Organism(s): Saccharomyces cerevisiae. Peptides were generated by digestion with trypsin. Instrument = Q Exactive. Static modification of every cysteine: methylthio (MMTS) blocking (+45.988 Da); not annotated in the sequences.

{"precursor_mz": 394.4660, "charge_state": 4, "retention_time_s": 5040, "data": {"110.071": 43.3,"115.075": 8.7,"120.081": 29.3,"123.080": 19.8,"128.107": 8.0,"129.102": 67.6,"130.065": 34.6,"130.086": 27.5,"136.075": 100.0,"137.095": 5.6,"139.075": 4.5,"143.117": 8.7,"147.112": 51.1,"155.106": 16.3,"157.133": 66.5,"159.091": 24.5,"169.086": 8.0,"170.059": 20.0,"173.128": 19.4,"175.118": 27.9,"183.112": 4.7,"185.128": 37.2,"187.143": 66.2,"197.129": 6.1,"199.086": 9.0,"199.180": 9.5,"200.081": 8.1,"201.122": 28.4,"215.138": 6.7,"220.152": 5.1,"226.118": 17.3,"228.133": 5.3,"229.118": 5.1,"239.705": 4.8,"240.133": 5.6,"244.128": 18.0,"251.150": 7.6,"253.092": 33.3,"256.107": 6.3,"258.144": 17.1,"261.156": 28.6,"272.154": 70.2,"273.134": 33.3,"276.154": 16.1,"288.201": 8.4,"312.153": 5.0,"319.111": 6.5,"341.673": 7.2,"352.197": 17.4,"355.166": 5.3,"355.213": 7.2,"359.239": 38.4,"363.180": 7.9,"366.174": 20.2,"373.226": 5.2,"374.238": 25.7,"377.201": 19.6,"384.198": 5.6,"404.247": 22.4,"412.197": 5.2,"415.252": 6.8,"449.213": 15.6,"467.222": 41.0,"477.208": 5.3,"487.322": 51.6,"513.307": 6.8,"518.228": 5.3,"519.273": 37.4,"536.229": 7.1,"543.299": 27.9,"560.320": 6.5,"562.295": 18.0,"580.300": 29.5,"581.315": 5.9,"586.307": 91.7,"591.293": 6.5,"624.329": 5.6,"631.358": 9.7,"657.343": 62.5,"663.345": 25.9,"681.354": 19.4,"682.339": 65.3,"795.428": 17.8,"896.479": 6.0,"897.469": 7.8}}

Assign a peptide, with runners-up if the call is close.
VTLHDITLYDKEK
Estimated confidence: high

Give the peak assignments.
ion	m/z
imm(Y)	136.075
b(10)++	586.307
y(1)-H2O	129.102
y(5)	682.339
y(1)	147.112
imm(H)	110.071
int. TLHD	467.222
y(4)	519.273
b(2)	201.122
y(1)-NH3	130.086
y(3)	404.247
int. LHD	366.174
a(2)	173.128
y(6)	795.428
int. TLH	352.197
y(2)-H2O	258.144
y(2)	276.154
y(5)++	341.673
int. YDKE	536.229
y(7)	896.479
b(2)-H2O	183.112

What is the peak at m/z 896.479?
The m/z 896.479 peak is y(7), meaning the last 7 residues (TLYDKEK), charge 1+.

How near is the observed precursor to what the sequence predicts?
Error in ppm: -0.2 (calculated m/z 394.4661).